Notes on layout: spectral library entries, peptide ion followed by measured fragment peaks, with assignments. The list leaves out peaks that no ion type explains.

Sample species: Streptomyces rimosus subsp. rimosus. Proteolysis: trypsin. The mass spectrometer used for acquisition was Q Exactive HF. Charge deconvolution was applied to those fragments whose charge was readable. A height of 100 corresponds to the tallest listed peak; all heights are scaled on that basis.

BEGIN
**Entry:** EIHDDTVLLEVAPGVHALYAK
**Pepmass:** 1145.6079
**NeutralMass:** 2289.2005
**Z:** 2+
253.093,11 <int. HD>|362.182,10 <b3-H2O>|380.193,25 <b3>|381.213,10 <y3>|462.245,11 <int. PGVHA>|495.221,14 <b4>|565.335,12 <y5>|575.331,14 <int. PGVHAL>|
592.235,13 <b5-H2O>|610.248,19 <b5>|693.283,27 <b6-H2O>|702.394,23 <y6>|711.293,32 <b6>|792.352,48 <b7-H2O>|810.359,50 <b7>|905.437,20 <b8-H2O>|
923.448,62 <b8>|955.536,100 <y9>|1018.518,10 <b9-H2O>|1026.574,60 <y10>|1036.534,43 <b9>|1125.642,31 <y11>|1165.575,31 <b10>|1254.685,54 <y12>|
1264.643,22 <b11>|1367.770,58 <y13>|1480.854,64 <y14>|1579.921,22 <y15>|1680.966,12 <y16>|1795.992,11 <y17>|1796.924,10 <b17>|1911.028,22 <y18>|
2048.072,13 <y19>
END
Confidence: 99%

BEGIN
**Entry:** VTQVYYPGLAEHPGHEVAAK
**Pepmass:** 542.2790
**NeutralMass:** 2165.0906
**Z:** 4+
173.129,12 <a2>|183.113,10 <b2-H2O>|200.140,10 <y2-H2O>|201.124,9 <b2>|218.151,11 <y2>|289.188,9 <y3>|311.173,16 <b3-H2O>|329.183,36 <b3>|
428.253,11 <b4>|605.304,23 <int. PGLAEH>|808.433,64 <y8>|945.491,22 <y9>|1145.578,19 <y11>|1258.660,11 <y12>|1315.679,29 <y13>|1412.734,100 <y14>
END
Confidence: 99%